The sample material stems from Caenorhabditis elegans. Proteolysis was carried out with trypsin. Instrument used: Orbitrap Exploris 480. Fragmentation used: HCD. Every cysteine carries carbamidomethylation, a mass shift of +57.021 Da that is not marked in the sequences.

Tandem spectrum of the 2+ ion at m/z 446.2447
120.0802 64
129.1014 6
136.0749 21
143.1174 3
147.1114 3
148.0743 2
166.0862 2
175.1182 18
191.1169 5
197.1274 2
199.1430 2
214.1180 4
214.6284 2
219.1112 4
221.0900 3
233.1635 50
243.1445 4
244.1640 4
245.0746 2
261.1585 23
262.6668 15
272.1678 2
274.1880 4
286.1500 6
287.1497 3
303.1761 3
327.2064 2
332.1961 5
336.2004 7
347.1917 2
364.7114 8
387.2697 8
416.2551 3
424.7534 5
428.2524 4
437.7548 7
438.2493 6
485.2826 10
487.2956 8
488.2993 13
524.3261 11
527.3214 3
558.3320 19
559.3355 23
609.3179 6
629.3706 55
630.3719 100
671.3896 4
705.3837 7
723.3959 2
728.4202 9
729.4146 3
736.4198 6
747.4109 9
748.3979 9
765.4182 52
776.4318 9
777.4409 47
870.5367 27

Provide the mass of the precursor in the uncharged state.
The m/z less the proton mass (1.00728), all multiplied by 2, is 890.475 Da.

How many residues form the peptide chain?
Residues: 7.

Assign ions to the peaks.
{"175.1182": "y1 +R", "274.1880": "y2 +V", "387.2697": "y3 +L", "524.3261": "y4 +H", "262.6668": "y4²⁺", "671.3896": "y5 +F", "336.2004": "y5²⁺", "728.4202": "y6 +G", "364.7114": "y6²⁺", "221.0900": "b2 +YG", "120.0802": "F immonium", "136.0749": "Y immonium"}

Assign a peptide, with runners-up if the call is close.
YGFHLVR
Assignment confidence: almost certain, 98%

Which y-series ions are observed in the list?
y1, y2, y3, y4, y5 and y6.

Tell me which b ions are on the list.
b2.

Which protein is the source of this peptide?
Phosphoglucomutase-2 (pgm-2, O45934), residues 457 to 463; the same sequence is also encoded elsewhere (other genes: 1).